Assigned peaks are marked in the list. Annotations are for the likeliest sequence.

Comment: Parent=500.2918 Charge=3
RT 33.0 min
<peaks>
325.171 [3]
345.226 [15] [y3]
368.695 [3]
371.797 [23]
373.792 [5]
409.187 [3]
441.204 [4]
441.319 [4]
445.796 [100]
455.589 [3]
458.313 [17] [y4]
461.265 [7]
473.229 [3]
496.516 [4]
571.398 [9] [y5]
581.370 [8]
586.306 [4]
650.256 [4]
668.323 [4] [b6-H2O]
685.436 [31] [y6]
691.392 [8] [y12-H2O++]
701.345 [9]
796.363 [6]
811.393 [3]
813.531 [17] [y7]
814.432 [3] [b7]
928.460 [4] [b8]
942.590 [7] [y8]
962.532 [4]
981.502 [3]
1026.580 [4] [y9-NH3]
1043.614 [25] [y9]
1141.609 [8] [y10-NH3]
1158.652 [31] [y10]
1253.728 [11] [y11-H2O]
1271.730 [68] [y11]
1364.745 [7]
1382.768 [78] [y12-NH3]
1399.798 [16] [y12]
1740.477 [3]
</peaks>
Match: VQIDTEKNILLGR [0.99]
Formula: C65H115N19O21
Theoretical neutral mass: 1497.8515 Da
Mass error: +1.4 ppm
Intensity explained: 63%
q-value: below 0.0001
Stretches of unproven order: L11-R13

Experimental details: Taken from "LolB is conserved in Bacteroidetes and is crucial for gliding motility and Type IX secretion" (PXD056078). The sample material stems from Flavobacterium johnsoniae. Membranes pelleted by ultracentrifugation, inner membrane solubilized with N-lauroylsarcosine; FASP trypsin digestion; nanoElute2 60 min gradient, C18 25 cm column; timsTOF Pro PASEF; PEAKS label-free quantification. Digestion of the proteins employed trypsin. Recorded on timsTOF Pro.